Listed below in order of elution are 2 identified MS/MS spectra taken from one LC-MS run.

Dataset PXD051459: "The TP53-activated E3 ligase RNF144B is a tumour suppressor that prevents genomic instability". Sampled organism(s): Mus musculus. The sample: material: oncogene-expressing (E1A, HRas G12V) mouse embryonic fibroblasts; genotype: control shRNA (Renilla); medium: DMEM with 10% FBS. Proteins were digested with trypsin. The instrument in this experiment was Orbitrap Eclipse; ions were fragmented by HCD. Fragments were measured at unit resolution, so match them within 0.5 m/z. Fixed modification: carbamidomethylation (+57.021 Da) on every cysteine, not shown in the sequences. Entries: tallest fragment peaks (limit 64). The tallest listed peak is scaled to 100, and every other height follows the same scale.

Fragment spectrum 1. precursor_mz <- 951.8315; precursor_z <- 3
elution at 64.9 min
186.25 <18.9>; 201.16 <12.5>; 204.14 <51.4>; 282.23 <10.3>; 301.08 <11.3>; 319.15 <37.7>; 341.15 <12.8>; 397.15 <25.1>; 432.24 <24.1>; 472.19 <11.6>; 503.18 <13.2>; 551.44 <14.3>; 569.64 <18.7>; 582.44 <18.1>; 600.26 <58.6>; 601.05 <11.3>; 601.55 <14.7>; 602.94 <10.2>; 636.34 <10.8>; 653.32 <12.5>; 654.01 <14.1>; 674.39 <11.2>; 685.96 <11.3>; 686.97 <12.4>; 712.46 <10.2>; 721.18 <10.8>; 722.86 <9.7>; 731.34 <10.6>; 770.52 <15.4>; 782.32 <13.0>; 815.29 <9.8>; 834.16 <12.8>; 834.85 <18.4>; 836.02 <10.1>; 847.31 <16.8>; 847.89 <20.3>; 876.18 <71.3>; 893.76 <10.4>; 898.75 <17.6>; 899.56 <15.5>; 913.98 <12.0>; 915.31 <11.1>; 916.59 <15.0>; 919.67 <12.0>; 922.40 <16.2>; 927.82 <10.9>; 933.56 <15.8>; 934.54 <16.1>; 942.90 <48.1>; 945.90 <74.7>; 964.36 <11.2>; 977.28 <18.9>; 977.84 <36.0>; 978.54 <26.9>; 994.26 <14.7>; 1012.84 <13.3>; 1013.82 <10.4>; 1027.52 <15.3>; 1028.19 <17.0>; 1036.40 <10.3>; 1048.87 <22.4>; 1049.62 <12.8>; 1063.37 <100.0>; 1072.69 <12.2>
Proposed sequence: RVSPEPELQLRPYQMEVAQPALDGK picked at isotope +2 (prob. 85%); or another sequence or form (prob. 15%)
From protein: Interferon-induced helicase C domain-containing protein 1 (Ifih1, Q8R5F7) | Taxon: Mus musculus
Annotated peaks: y6+ (600.26); y2+ (204.14); y3+ (319.15); b16++ (977.84); y4+ (432.24); y10+ (1027.52); y5+ (503.18); b11++ (653.32)

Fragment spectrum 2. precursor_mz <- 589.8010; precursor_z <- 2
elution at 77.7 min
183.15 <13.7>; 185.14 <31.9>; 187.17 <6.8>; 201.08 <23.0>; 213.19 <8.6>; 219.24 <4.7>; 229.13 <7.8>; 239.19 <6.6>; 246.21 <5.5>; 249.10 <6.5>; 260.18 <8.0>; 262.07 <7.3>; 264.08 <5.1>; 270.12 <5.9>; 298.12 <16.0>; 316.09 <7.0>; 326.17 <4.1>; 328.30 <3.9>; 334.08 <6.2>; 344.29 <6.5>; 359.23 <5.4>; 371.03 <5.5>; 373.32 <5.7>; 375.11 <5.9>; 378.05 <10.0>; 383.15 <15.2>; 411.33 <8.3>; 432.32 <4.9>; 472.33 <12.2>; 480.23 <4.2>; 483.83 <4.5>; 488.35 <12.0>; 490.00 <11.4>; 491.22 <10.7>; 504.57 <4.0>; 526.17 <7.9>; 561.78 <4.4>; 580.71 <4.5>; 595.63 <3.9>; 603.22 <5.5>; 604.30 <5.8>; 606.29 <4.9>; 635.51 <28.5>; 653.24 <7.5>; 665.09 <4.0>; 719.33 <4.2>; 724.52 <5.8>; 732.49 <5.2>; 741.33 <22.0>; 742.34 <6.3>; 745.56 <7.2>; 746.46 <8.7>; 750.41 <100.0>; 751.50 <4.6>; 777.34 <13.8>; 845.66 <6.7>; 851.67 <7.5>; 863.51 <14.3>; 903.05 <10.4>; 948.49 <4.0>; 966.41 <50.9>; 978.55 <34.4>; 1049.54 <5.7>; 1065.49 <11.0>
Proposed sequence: EADIDFDIIK (prob. 99%)
Mass error: +0.7 ppm | From protein: Filamin-C (Flnc, Q8VHX6) | Taxon: Mus musculus
Annotated peaks: y6+ (750.41); y8+ (978.55); y5+ (635.51); b2+ (201.08); b3-H2O+ (298.12); y7+ (863.51); b2-H2O+ (183.15); y4+ (488.35); y8++ (490.00); b4-H2O+ (411.33); y2+ (260.18); b5-H2O+ (526.17); b3+ (316.09); y9+ (1049.54); y3+ (373.32); y6-H2O+ (732.49); y7++ (432.32); y6+ M+1 (751.50)